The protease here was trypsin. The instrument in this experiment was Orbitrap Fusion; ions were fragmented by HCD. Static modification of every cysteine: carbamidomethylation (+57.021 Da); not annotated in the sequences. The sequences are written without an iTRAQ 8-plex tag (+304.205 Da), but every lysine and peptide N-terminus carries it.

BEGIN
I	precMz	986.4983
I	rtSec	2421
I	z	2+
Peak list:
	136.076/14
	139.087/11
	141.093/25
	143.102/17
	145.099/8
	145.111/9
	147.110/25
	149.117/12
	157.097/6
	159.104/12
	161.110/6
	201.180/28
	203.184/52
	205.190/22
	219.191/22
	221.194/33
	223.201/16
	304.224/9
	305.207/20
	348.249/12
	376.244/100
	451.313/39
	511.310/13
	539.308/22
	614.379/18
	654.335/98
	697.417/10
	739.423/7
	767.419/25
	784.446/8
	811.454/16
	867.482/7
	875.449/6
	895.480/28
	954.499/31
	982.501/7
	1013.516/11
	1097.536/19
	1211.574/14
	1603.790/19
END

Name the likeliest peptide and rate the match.
AYDLQSDNM(+15.99)YK
P(correct): 0.99

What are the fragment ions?
136.08 is imm Y, 348.25 is a1, 376.24 is b1, 451.31 is y1, 511.31 is a2, 539.31 is b2, 614.38 is y2, 654.34 is b3, 697.42 is y3-CH4SO, 739.42 is a4, 767.42 is b4, 811.45 is y4-CH4SO, 867.48 is a5, 875.45 is y4, 895.48 is b5, 954.50 is precursor-CH4SO(2+), 982.50 is b6, 1013.52 is y6-CH4SO, 1097.54 is b7, 1211.57 is b8

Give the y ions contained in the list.
y1, y2 and y4.

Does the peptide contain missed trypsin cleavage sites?
No missed cleavages.

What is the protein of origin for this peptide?
SH3 domain-containing protein (A0A8D1MNM1), residues 2884 to 2894 (shared; other genes: 40).

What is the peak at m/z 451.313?
You are looking at y1 at m/z 451.313, which corresponds to the last residue (K), charge 1+.